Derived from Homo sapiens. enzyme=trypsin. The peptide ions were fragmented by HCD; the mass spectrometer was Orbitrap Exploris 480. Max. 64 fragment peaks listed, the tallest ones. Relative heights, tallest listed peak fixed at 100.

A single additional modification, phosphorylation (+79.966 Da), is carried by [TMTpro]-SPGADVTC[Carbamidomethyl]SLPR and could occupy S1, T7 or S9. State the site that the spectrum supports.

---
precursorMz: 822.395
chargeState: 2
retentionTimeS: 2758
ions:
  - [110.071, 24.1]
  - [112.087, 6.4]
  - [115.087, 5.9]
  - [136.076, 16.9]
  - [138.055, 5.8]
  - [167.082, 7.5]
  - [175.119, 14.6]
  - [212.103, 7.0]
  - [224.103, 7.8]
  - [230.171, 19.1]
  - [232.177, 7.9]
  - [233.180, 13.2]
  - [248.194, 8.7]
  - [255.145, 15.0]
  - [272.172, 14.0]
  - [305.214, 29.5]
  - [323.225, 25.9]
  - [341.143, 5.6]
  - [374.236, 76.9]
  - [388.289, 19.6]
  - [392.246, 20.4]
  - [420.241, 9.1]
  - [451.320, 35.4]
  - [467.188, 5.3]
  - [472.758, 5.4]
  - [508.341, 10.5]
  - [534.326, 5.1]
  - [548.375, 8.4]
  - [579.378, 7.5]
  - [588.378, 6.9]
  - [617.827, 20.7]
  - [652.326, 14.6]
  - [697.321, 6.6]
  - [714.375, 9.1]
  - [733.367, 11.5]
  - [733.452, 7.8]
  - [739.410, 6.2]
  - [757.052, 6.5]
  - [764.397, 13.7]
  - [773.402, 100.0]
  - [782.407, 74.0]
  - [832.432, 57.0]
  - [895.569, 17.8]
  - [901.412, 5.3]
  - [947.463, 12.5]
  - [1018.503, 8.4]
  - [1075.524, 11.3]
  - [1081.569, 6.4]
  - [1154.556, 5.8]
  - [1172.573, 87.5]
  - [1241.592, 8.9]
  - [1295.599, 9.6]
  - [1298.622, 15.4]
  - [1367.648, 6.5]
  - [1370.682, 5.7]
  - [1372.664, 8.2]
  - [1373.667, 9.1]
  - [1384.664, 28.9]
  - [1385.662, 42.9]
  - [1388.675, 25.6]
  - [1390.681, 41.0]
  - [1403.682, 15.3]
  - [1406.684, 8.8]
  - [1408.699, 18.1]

Checked against y7+ at 832.432, y8+ at 947.463 and y11+ at 1172.573: S1 fits, no fit for T7. The observation of y7+ at 832.432, y8+ at 947.463 and y11+ at 1172.573 is consistent with S1 and inconsistent with S9. The site is S1, that is, [TMTpro]-S[Phospho]PGADVTC[Carbamidomethyl]SLPR.

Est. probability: 99%
Fragment assignments:
* 112.09 = immonium R-NH3
* 175.12 = y1+
* 255.15 = y2-NH3+
* 272.17 = y2+
* 305.21 = tag ion
* 341.14 = int PGAD
* 697.32 = b4+
* 714.38 = b5-H3PO4+
* 733.37 = y6+
* 773.40 = precursor-H3PO4++
* 832.43 = y7+
* 947.46 = y8+
* 1018.50 = y9+
* 1075.52 = y10+
* 1154.56 = y11-H2O+
* 1172.57 = y11+